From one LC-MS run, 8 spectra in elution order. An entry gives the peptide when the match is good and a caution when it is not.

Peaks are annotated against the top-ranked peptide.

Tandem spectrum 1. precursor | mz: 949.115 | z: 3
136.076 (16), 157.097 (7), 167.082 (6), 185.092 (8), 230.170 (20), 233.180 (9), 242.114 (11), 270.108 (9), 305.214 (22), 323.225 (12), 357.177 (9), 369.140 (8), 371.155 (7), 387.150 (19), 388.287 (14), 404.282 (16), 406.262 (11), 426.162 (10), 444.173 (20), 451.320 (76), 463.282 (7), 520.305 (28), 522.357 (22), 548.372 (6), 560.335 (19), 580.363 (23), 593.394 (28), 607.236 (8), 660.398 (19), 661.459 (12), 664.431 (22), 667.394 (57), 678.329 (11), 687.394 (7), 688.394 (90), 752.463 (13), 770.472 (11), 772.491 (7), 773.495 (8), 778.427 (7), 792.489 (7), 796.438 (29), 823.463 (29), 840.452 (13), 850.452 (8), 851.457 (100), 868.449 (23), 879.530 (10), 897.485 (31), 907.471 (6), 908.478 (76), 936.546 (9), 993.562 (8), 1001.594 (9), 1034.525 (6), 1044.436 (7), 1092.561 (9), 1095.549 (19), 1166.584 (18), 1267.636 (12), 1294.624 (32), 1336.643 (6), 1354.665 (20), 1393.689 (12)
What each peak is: 451.320 is y(1) +K[+304.2071], 580.363 is y(2) +E, 667.394 is y(3) +S, 796.438 is y(4) +E, 897.485 is y(5) +T, 406.262 is b(1) +[+304.2071]-T, 463.282 is b(2) +G, 520.305 is b(3) +G, 688.394 is b(5) +PA, 851.457 is b(6) +Y, 908.478 is b(7) +G, 1092.561 is b(9) +PS, 1294.624 is b(11) +SD, 1393.689 is b(12) +V, 778.427 is y(4)-H2O, 1095.549 is y(7)-H3PO4, 1166.584 is y(8)-H3PO4, 1267.636 is y(9)-H3PO4, 1354.665 is y(10)-H3PO4, 660.398 is a(5), 823.463 is a(6), 157.097 is int PS-CO, 167.082 is int PS-H2O, 185.092 is int PS, 242.114 is int GPS, 387.150 is int PSSD, 136.076 is immonium Y, 305.214 is intact tag
Candidate: [+304.2071]-TGGPAYGPSSDVSTAS[+79.9663]ETESEK[+304.2071]
Posterior probability: 98%
Other candidates: none
Theoretical neutral mass: 2844.3199 Da; Source protein: RNA-binding protein FXR2 (FXR2, P51116); Protein positions: 438-459; Residues the ladder does not order: P4-A5, P8-S9, S10-D11, S13-E17

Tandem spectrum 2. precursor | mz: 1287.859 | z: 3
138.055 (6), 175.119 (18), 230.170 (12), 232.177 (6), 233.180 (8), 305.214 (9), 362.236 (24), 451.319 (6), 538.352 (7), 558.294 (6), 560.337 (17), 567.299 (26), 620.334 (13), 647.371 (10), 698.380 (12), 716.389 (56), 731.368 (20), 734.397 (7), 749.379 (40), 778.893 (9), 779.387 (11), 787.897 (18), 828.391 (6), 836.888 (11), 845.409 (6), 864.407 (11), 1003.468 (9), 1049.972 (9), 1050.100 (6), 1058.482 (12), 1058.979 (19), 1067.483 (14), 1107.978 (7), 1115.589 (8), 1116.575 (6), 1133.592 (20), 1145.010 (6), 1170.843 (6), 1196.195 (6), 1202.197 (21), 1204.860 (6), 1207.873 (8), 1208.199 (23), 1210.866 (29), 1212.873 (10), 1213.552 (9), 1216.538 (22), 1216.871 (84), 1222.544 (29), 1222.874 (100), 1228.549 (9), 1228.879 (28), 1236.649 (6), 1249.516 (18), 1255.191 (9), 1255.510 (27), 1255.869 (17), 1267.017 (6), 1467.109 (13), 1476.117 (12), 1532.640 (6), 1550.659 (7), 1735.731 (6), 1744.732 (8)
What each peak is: 175.119 is y(1) +R, 620.334 is y(6), 749.379 is y(7) +E, 864.407 is y(8) +D, 1133.592 is y(10) +LR, 567.299 is y(10)^2, 836.888 is y(14)^2, 1267.017 is y(22)^2, 362.236 is b(1) +[+304.2071]-G, 560.337 is b(3) +PT, 647.371 is b(4) +S, 731.368 is y(7)-H2O, 1115.589 is y(10)-H2O, 1116.575 is y(10)-NH3, 558.294 is y(10)-H2O^2, 787.897 is y(14)-H3PO4^2, 845.409 is y(15)-H3PO4^2, 1067.483 is y(19)-H3PO4^2, 716.389 is b(5)-H3PO4, 1532.640 is b(12)-H3PO4, 1255.191 is precursor-H3PO4^3, 305.214 is intact tag
Candidate: [+304.2071]-GPTSS[+79.9663]PC[+57.0215]EEEGDEGEEDRTS[+79.9663]DLRDEASSVTR
Posterior probability: 50%
Other candidates: [+304.2071]-GPTSS[+79.9663]PC[+57.0215]EEEGDEGEEDRT[+79.9663]SDLRDEASSVTR, probability 40%
Source protein: Zinc finger CCCH domain-containing protein 18 (ZC3H18, Q86VM9); Protein positions: 91-121

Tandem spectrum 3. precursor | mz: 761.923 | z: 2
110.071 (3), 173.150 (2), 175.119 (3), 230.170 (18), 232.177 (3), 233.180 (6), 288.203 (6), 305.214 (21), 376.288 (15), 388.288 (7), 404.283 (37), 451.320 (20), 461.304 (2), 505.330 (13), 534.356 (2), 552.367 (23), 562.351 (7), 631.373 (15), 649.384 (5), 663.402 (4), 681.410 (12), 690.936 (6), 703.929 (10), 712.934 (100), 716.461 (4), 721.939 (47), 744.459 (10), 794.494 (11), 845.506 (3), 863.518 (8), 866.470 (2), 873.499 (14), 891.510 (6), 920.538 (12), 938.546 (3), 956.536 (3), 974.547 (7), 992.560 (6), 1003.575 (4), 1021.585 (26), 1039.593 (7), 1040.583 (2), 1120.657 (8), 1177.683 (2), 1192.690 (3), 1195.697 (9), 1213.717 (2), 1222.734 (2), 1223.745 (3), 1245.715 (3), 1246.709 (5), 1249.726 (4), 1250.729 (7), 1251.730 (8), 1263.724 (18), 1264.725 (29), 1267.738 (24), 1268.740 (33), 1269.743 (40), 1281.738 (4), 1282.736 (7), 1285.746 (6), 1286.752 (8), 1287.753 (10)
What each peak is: 451.320 is y(1) +K[+304.2071], 552.367 is y(2) +T, 681.410 is y(3) +E, 794.494 is y(4) +L, 404.283 is b(1) +[+304.2071]-V, 505.330 is b(2) +T, 562.351 is b(3) +G, 663.402 is y(3)-H2O, 863.518 is y(5)-H3PO4, 920.538 is y(6)-H3PO4, 1021.585 is y(7)-H3PO4, 631.373 is b(4)-H3PO4, 744.459 is b(5)-H3PO4, 873.499 is b(6)-H3PO4, 974.547 is b(7)-H3PO4, 376.288 is a(1), 534.356 is a(3), 712.934 is precursor-H3PO4^2, 305.214 is intact tag
Candidate: [+304.2071]-VTGS[+79.9663]LETK[+304.2071]
Posterior probability: 99%
Other candidates: none
Theoretical neutral mass: 1521.8301 Da; Source protein: Non-selective voltage-gated ion channel VDAC1 (VDAC1, P21796); Protein positions: 54-61; Residues the ladder does not order: none

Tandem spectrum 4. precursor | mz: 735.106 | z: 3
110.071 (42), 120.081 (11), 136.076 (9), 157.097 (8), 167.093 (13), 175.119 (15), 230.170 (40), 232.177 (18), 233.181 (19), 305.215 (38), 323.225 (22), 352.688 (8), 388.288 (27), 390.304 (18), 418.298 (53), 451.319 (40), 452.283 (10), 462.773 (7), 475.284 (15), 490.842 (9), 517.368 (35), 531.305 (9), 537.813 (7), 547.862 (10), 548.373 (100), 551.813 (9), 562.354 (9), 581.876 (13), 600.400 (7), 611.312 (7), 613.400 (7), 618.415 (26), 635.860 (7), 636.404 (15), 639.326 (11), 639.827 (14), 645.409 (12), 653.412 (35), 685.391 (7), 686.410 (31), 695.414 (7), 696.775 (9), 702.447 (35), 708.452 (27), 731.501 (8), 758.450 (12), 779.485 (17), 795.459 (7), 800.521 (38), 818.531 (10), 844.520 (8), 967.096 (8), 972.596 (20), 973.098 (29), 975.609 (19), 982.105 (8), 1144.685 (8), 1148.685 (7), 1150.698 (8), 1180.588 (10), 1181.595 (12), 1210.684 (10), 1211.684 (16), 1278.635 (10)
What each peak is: 451.319 is y(1) +K[+304.2071], 548.373 is y(2) +P, 490.842 is y(3)^2 +K[+304.2071], 547.862 is y(4)^2 +N, 653.412 is y(6)^2 +PN, 418.298 is b(1) +[+304.2071]-L, 517.368 is b(2) +V, 618.415 is b(3) +T, 731.501 is b(4) +I, 844.520 is y(10)-H3PO4^2, 600.400 is b(3)-H2O, 800.521 is b(5)-H3PO4, 779.485 is b(9)-H3PO4^2, 390.304 is a(1), 702.447 is precursor-H3PO4^3, 758.450 is int PNNK[+304.2071], 305.215 is intact tag
Candidate: [+304.2071]-LVTIS[+79.9663]PNNK[+304.2071]PK[+304.2071]
Posterior probability: 99%
Other candidates: none
Theoretical neutral mass: 2202.2959 Da; Source protein: DENN domain-containing protein 5A (DENND5A, Q6IQ26); Protein positions: 1092-1102; Residues the ladder does not order: P6-N7

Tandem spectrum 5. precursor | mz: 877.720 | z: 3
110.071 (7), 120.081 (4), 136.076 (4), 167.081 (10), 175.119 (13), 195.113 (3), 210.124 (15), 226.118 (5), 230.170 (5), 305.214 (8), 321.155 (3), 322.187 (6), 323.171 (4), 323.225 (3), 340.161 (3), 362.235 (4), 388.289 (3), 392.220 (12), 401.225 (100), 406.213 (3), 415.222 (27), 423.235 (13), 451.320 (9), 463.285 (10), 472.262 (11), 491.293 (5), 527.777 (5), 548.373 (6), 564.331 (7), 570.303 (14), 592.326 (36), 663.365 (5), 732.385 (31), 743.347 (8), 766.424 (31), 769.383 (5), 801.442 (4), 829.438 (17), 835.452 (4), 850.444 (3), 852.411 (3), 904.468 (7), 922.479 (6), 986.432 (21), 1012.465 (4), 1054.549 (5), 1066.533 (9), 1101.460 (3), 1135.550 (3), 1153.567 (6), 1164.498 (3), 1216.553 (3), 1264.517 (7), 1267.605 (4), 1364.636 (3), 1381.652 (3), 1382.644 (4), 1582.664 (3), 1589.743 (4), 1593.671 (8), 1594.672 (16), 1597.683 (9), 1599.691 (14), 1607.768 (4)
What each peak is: 175.119 is y(1) +R, 322.187 is y(2) +F, 423.235 is y(3) +T, 570.303 is y(4) +F, 766.424 is y(6) +PV, 1164.498 is y(10), 362.235 is b(1) +[+304.2071]-G, 463.285 is b(2) +T, 592.326 is b(3) +E, 663.365 is b(4) +A, 835.452 is y(7)-H3PO4, 922.479 is y(8)-H3PO4, 1066.533 is y(10)-H3PO4, 1153.567 is y(11)-H3PO4, 1267.605 is y(12)-H3PO4, 1381.652 is y(13)-H3PO4, 852.411 is y(16)-H3PO4^2, 732.385 is b(5)-H3PO4, 829.438 is b(6)-H3PO4, 1054.549 is b(8)-H3PO4, 1594.672 is b(13)-NH3, 564.331 is a(3), 195.113 is int PP, 226.118 is int PQ, 323.171 is int PPQ, 340.161 is int PQN, 120.081 is immonium F, 305.214 is intact tag, 1382.644 is y(13)-H3PO4 iso1
Candidate: [+304.2071]-GTEAS[+79.9663]PPQNNSGSSS[+79.9663]PVFTFR
Posterior probability: 95%
Other candidates: none
Theoretical neutral mass: 2630.1376 Da; Source protein: Calmodulin-regulated spectrin-associated protein 3 (CAMSAP3, Q9P1Y5); Protein positions: 337-357; Residues the ladder does not order: S5-S11, G12-S15, P16-V17

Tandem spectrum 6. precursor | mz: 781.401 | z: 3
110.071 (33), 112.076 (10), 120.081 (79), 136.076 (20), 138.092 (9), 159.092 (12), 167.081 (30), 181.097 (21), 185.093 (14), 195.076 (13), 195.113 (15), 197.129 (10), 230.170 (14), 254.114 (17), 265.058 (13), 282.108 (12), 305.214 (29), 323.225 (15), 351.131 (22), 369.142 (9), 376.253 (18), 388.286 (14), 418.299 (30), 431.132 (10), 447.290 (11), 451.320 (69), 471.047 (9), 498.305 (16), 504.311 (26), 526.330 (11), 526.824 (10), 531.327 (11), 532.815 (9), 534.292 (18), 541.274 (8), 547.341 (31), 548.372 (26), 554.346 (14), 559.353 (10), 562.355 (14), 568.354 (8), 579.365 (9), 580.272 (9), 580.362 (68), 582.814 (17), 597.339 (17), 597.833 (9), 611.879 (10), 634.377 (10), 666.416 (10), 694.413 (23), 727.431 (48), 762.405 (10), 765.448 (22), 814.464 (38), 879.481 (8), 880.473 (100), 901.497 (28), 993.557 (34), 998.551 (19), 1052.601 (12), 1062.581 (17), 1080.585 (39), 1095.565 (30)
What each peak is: 451.320 is y(1) +K[+304.2071], 580.362 is y(2) +E, 727.431 is y(3) +F, 814.464 is y(4) +S, 901.497 is y(5) +S, 998.551 is y(6) +P, 418.299 is b(1) +[+304.2071]-I, 547.341 is b(2) +E, 694.413 is b(3) +F, 765.448 is b(4) +A, 880.473 is b(5) +D, 993.557 is b(6) +L, 1080.585 is b(7) +S, 562.355 is y(2)-H2O, 534.292 is y(7)-H3PO4^2, 582.814 is y(8)-H3PO4^2, 1062.581 is b(7)-H2O, 666.416 is a(3), 1052.601 is a(7), 167.081 is int SP-H2O, 185.093 is int SP, 265.058 is int PS[+79.9663], 120.081 is immonium F, 305.214 is intact tag
Candidate: [+304.2071]-IEFADLSPS[+79.9663]PSSFEK[+304.2071]
Posterior probability: 98%
Other candidates: none
Theoretical neutral mass: 2341.1740 Da; Source protein: FYVE, RhoGEF and PH domain-containing protein 6 (FGD6, Q6ZV73); Protein positions: 220-234; Residues the ladder does not order: P8-S9

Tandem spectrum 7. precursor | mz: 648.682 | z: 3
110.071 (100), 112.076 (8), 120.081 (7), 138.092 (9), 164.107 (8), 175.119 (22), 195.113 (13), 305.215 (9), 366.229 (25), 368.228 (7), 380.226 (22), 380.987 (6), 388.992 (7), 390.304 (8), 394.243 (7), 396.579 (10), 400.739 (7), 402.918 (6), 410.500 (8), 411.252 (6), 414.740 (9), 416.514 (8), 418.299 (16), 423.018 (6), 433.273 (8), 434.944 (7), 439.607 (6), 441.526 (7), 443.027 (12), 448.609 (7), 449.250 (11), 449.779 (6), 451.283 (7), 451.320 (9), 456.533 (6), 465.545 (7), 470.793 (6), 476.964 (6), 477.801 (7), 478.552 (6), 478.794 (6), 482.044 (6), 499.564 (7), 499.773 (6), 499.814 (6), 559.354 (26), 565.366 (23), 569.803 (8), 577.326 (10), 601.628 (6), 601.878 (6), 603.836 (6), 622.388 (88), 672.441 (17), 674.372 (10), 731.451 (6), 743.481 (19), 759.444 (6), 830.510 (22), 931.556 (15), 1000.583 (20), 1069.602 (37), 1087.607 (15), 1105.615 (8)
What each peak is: 175.119 is y(1) +R, 559.354 is y(5), 672.441 is y(6) +L, 743.481 is y(7) +A, 830.510 is y(8) +S, 931.556 is y(9) +T, 418.299 is b(1) +[+304.2071]-L, 565.366 is b(2) +F, 622.388 is b(3) +G, 759.444 is b(4) +H, 380.226 is b(4)^2, 1000.583 is y(10)-H3PO4, 1087.607 is y(11)-H3PO4, 414.740 is b(5)-H2O^2, 390.304 is a(1), 731.451 is a(4), 110.071 is immonium H, 120.081 is immonium F, 305.215 is intact tag
Candidate: [+304.2071]-LFGHSS[+79.9663]TSALSAILR
Posterior probability: 60%
Other candidates: [+304.2071]-LFGHS[+79.9663]STSALSAILR, probability 35%
Source protein: E3 ubiquitin-protein ligase HUWE1 (HUWE1, Q7Z6Z7); Protein positions: 3112-3126

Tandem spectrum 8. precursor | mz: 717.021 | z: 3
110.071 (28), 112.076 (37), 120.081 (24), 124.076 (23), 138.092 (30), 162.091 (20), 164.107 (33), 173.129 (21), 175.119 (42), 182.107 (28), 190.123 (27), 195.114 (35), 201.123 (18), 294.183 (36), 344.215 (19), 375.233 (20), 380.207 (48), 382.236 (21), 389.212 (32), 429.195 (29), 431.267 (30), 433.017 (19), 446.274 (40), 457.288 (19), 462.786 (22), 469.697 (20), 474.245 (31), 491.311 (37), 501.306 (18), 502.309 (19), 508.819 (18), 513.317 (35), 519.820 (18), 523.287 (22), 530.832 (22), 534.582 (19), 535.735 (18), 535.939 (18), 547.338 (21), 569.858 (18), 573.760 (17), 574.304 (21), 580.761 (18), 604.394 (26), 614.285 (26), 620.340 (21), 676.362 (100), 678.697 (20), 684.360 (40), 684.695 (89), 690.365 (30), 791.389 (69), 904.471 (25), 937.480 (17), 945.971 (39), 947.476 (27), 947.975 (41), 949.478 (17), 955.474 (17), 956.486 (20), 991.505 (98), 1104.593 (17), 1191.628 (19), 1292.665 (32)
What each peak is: 175.119 is y(1) +R, 375.233 is y(3) +SI, 446.274 is y(4) +A, 676.362 is y(6) +TE, 791.389 is y(7) +D, 904.471 is y(8) +I, 991.505 is y(9) +S, 1104.593 is y(10) +I, 1191.628 is y(11) +S, 1292.665 is y(12) +T, 429.195 is b(5)^2, 501.306 is b(2)-NH3, 294.183 is b(3)-H3PO4^2, 380.207 is b(5)-H3PO4^2, 947.476 is b(7)-H3PO4, 474.245 is b(7)-H3PO4^2, 574.304 is b(9)-H3PO4^2, 614.285 is b(9)-H2O^2, 684.360 is precursor-H3PO4^3, 684.695 is precursor-H3PO4^3 iso1
Candidate: [+304.2071]-RGS[+79.9663]GDTSISIDTEASIR
Posterior probability: 99%
Other candidates: none
Theoretical neutral mass: 2148.0384 Da; Source protein: Leucine-rich repeat flightless-interacting protein 1 (LRRFIP1, Q32MZ4); Protein positions: 118-134; Residues the ladder does not order: R1-D5, T12-E13, S15-I16

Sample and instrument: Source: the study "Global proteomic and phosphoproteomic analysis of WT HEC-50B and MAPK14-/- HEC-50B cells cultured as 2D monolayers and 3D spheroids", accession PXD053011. This one is from Homo sapiens. Protein cleavage by trypsin. Peptides were fragmented with HCD and the spectra were recorded on Orbitrap Exploris 480.